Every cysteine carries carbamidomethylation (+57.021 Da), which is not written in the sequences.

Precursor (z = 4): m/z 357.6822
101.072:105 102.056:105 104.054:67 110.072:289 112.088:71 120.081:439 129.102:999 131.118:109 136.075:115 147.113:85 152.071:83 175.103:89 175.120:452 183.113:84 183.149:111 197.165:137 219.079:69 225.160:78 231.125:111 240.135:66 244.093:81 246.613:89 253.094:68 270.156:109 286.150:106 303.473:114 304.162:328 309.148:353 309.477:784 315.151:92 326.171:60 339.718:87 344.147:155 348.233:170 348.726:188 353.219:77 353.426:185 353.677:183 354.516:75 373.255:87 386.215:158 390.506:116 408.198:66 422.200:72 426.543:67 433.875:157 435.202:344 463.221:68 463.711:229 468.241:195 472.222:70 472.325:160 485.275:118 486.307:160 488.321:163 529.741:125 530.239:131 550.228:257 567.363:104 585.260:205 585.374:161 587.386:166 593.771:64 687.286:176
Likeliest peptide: KLQDQKHDMER (0.99)
Modifications: none
Molecular formula: C58H98N20O20S
Explained intensity: 42%
Bond coverage: 10 of 10
From protein: Cytospin-A (SPECC1L, Q69YQ0)
Location: 720-730
Taxon: Homo sapiens
Residues whose order the peaks leave open: none
Peak annotations: imm Q 101.072, imm E 102.056, imm M 104.054, imm H 110.072, imm R-NH3 112.088, y1 175.120, b2-NH3 225.160, y2-H2O 286.150, y2 304.162, y7+++ 315.151, y5++ 344.147, b3-NH3 353.219, p-NH3++++ 353.426, p-NH3++++ isotope 353.677, y6++ 408.198, y10+++ 433.875, y3 435.202, y7-H2O++ 463.221, y7-NH3++ 463.711, b4-NH3 468.241, y7++ 472.222, b4 485.275, y8++ 529.741, y8++ isotope 530.239, y4 550.228, y9-NH3++ 585.260, y9++ 593.771, y5 687.286

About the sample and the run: Source organism: Homo sapiens. Sample conditions: strain: HEK293T; medium: DMEM with 10% fetal calf serum and 2 mM glutamine; method: Q Exactive, HCD, label-free. The digestion used trypsin. Fragmentation mode: HCD.